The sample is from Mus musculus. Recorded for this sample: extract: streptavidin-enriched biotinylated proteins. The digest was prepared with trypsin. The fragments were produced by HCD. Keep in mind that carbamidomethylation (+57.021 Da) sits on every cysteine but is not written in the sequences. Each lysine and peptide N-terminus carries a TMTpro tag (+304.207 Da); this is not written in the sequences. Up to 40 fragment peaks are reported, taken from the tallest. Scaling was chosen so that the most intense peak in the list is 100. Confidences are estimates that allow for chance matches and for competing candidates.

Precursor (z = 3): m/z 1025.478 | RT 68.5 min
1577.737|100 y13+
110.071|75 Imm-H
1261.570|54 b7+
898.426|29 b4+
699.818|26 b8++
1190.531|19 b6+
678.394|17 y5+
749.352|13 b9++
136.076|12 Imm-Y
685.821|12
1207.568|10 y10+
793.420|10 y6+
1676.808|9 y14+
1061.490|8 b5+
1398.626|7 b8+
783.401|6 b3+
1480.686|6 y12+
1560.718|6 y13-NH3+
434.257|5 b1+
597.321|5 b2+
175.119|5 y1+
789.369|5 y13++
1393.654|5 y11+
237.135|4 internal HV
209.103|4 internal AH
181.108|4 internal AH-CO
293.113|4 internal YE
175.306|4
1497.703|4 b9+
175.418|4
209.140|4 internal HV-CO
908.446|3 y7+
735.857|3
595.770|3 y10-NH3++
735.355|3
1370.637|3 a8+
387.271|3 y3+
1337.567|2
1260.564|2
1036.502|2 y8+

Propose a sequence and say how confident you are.
EYWDYEAHVPSWGNQDDYQLVR
Estimated confidence: 0.99

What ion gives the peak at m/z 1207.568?
Peak m/z 1207.568 -> y10+: the last 10 residues (GNQDDYQLVR), charge 1+.

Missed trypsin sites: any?
No site was missed.

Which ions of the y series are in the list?
y1, y3, y5, y6, y7, y8, y10, y11, y12, y13 and y14.

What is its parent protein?
Casein kinase II subunit alpha' (Csnk2a2, O54833), residues 23 to 44.